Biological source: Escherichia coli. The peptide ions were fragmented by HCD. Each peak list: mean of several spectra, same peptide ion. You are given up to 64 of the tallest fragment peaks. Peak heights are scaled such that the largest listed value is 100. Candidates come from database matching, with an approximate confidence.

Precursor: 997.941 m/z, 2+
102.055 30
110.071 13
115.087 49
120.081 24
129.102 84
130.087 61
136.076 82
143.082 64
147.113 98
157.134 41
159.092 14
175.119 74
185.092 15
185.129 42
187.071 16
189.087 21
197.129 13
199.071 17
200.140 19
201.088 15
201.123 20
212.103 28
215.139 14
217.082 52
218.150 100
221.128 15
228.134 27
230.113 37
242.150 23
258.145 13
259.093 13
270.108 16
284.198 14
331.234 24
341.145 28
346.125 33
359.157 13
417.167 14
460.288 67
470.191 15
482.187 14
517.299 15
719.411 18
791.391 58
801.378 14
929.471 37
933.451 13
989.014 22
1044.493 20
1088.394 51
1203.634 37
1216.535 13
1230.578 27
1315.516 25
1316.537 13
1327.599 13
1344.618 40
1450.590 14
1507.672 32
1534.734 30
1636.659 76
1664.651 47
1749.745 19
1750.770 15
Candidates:
- AASEEYNWDLNYGEIAK and a sodium ion in place of a proton (+21.982 Da), position not fixed by the fragments, probability 0.99
Source protein: 6-phosphogluconate dehydrogenase, decarboxylating (gnd, P00350)
Location: 342-358
Taxon: Escherichia coli
Annotated peaks: 147.113 = y1+; 218.150 = y2+; 331.234 = y3+; 517.299 = y5+; 1044.493 = y9+; 1230.578 = y10+; 1344.618 = y11+; 1507.672 = y12+; 143.082 = b2+; 230.113 = b3+; 359.157 = b4+; 1088.394 = b9+; 1315.516 = b11+; 1664.651 = b14+; 129.102 = y1-H2O+; 130.087 = y1-NH3+; 200.140 = y2-H2O+; 201.123 = y2-NH3+; 1327.599 = y11-NH3+; 212.103 = b3-H2O+; 341.145 = b4-H2O+; 470.191 = b5-H2O+; 115.087 = a2+; 1636.659 = a14+; 157.134 = int(IA-CO); 185.129 = int(IA); 187.071 = int(GE); 189.087 = int(SE-CO); 199.071 = int(SE-H2O); 217.082 = int(SE); 228.134 = int(LN); 259.093 = int(EE); 346.125 = int(SEE); 417.167 = int(ASEE); 102.055 = imm. E; 136.076 = imm. Y; 159.092 = imm. W; 1316.537 = b11+ 13C